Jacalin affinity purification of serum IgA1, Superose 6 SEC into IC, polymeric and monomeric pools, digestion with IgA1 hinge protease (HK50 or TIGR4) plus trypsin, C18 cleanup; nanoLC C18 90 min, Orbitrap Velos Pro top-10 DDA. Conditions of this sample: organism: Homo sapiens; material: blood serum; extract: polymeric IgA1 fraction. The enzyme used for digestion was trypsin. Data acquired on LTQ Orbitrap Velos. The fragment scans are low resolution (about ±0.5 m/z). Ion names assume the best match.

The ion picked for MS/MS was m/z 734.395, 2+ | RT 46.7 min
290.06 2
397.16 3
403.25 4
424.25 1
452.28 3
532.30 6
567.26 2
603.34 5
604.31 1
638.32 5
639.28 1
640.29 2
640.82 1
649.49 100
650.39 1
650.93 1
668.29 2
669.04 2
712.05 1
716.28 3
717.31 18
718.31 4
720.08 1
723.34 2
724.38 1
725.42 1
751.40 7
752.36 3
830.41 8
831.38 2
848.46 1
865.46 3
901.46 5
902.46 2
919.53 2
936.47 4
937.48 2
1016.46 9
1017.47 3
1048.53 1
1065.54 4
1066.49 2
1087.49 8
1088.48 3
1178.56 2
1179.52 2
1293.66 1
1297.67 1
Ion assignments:
403.25  y3
452.28  b5
532.30  y4
603.34  y5
604.31  y5 iso1
638.32  b7
639.28  b7 iso1
649.49  y12²⁺
717.31  y6
718.31  y6 iso1
751.40  b8
752.36  b8 iso1
830.41  y7
831.38  y7 iso1
865.46  b9
901.46  y8
902.46  y8 iso1
936.47  b10
937.48  b10 iso1
1016.46  y9
1017.47  y9 iso1
1065.54  b11
1066.49  b11 iso1
1087.49  y10
1088.48  y10 iso1
1178.56  b12
1179.52  b12 iso1
1293.66  b13
Peptide matches:
  GLPIADALNAELDR (prob. 0.99)
Mods: none
Elemental formula: C63H106N18O22
Monoisotopic mass: 1466.7729 Da
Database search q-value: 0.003
Specificity: one end was not made by the enzyme